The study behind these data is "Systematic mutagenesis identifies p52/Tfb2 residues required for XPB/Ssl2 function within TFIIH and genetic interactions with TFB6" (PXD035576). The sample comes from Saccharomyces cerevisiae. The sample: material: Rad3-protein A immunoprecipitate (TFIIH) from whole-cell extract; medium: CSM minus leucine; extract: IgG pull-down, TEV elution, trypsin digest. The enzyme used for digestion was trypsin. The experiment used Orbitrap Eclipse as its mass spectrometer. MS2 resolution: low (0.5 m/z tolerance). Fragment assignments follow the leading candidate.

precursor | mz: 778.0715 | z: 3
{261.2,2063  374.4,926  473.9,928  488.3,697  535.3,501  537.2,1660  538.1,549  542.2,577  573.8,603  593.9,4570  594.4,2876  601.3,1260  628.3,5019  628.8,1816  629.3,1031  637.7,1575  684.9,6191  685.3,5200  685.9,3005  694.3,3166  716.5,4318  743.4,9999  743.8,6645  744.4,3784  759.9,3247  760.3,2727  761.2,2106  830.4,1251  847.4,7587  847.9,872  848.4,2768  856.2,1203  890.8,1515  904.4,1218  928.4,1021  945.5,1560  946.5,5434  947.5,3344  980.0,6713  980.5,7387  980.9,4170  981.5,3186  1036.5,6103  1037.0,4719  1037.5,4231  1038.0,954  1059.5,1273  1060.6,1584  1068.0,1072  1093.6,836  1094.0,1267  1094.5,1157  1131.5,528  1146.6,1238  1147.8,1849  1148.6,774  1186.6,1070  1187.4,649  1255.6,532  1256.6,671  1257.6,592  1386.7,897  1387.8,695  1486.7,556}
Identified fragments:
261.2 → y2
374.4 → y3
473.9 → y8 2+
573.8 → y10 2+
593.9 → b10 2+
601.3 → y5
628.3 → b11-H2O 2+
637.7 → b11 2+
684.9 → b12-H2O 2+
694.3 → y12 2+ or b12 2+
716.5 → y6
743.4 → b13 2+
830.4 → y7-NH3
847.4 → y7
928.4 → b8-NH3 or y8-H2O
945.5 → b8
946.5 → y8
947.5 → y8 isotope
980.5 → b17 2+
1036.5 → b18 2+
1059.5 → y9
1094.0 → b19 2+
1146.6 → y10
1186.6 → b10
1187.4 → b10 isotope
1255.6 → b11-H2O
1256.6 → b11-NH3
1257.6 → b11-NH3 isotope
1386.7 → b12
Likeliest peptide: VSNQQM(+15.99)LQQLSLVMDNLINK - 90%
Modifications: oxidation on M6
Formula: C98H170N28O33S2
Intensity explained: 52%
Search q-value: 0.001
Organism: Saccharomyces cerevisiae
Measured neutral mass: 2331.193 Da
Residues the ladder does not order: V1-Q8, Q9-L10, N16-L17